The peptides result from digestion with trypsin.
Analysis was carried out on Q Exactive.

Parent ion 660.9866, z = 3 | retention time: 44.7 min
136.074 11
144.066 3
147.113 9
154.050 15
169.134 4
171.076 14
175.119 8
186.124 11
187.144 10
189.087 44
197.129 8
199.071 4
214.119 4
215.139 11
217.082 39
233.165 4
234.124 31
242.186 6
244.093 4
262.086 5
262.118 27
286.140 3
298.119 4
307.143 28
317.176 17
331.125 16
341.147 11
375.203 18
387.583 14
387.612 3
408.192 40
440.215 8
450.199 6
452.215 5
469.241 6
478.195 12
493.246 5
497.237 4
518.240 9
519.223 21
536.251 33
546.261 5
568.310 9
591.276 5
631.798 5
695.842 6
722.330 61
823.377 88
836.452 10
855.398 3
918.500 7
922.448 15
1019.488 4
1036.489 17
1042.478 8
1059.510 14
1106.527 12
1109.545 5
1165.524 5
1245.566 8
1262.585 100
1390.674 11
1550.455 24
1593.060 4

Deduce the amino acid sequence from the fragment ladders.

The precursor sits at m/z 660.9866 with charge 3+, so the neutral mass is 1979.938 Da.

In the y series, reading runs from the C-terminus and begins at water plus a proton (19.018):
y1 147.113: +128.095 = K
y2 307.143: +160.030 = C(+57.02)
y3 408.192: +101.049 = T
y4 536.251: +128.059 = Q
y5 722.330: +186.079 = W
y6 823.377: +101.047 = T
y7 922.448: +99.071 = V
y8 1036.489: +114.041 = N
y9 1165.524: +129.035 = E
y10 1262.585: +97.061 = P
y11 1390.674: +128.089 = K
Interval from the last y ion to the full peptide (MH+): 590.27 = residues not identified by this step

b-ion ladder, read starting at the N-terminus, from a single proton (1.007):
b2 217.082: +216.075 = perhaps D + T, or E + S (order unknown)
b3 331.125: +114.043 = N
b4 478.195: +147.070 = F
b5 591.276: +113.081 = L/I
b ion 1059.510: +468.234 = residues not identified by this step

So far the sequence reads [gap 216.075]NFLKPENVTWQTC[Carbamidomethyl]K, with masses in place of the unread parts. Any L could be I.

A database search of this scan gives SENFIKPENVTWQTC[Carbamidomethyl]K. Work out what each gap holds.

SE accounts for the 216.075 gap (calc. 216.075).
The whole peptide comes to 1979.941 Da, against 1979.938 measured.

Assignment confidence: confident
Peaks accounted for: 147.113 = y(1) | 307.143 = y(2) | 408.192 = y(3) | 536.251 = y(4) | 722.330 = y(5) | 823.377 = y(6) | 922.448 = y(7) | 1036.489 = y(8) | 1165.524 = y(9) | 1262.585 = y(10) | 631.798 = y(10)++ | 1390.674 = y(11) | 695.842 = y(11)++ | 217.082 = b(2) | 331.125 = b(3) | 478.195 = b(4) | 591.276 = b(5) | 1059.510 = b(9) | 518.240 = y(4)-H2O | 519.223 = y(4)-NH3 | 1245.566 = y(10)-NH3 | 199.071 = b(2)-H2O | 1042.478 = b(9)-NH3 | 189.087 = a(2) | 450.199 = a(4) | 186.124 = int. NV-CO | 214.119 = int. NV | 234.124 = int. NF-CO | 242.186 = int. IK | 244.093 = int. EN | 262.086 = int. TC[Carbamidomethyl] | 262.118 = int. NF | 341.147 = int. PEN | 375.203 = int. NFI | 440.215 = int. PENV | 469.241 = int. KPEN